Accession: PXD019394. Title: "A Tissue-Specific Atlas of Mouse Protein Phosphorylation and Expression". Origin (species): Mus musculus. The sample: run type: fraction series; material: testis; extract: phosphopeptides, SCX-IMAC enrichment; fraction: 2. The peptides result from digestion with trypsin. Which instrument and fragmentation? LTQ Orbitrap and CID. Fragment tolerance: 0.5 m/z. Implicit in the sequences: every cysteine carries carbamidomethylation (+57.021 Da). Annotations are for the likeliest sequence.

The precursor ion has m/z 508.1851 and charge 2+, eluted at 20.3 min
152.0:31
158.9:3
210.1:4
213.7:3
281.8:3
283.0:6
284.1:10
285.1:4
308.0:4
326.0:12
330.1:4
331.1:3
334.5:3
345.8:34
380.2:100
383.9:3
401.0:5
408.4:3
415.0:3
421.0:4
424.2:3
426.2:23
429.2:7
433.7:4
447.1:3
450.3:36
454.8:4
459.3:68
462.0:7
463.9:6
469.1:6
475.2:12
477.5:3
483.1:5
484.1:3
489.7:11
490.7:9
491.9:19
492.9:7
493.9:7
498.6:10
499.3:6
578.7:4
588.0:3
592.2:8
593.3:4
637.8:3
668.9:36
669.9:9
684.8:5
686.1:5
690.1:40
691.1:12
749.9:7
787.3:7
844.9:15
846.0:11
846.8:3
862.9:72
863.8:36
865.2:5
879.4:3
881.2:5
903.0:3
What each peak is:
426.2  y4
690.1  y6
345.8  y6 2+
158.9  b2
326.0  b3
592.2  y6-H3PO4
380.2  y7-H3PO4 2+
308.0  b3-H2O
491.9  b5-H3PO4
686.1  b7-H3PO4
459.3  parent-H3PO4 2+
492.9  b5-H3PO4 13C
691.1  y6 13C
Interpretation: ASS[Phospho]PS[Phospho]PPGR
P(correct): 0.98
Formula: C35H60N12O19P2 | Calculated monoisotopic mass: 1014.3573 Da | Bond coverage: 3 of 8 | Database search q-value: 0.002 | From protein: EZH inhibitory protein (Ezhip, B1B0V2) | Position in protein: 489-497 | Neutral mass: 1014.356 Da | Residues the ladder does not order: A1-S2, P4-S5, P6-R9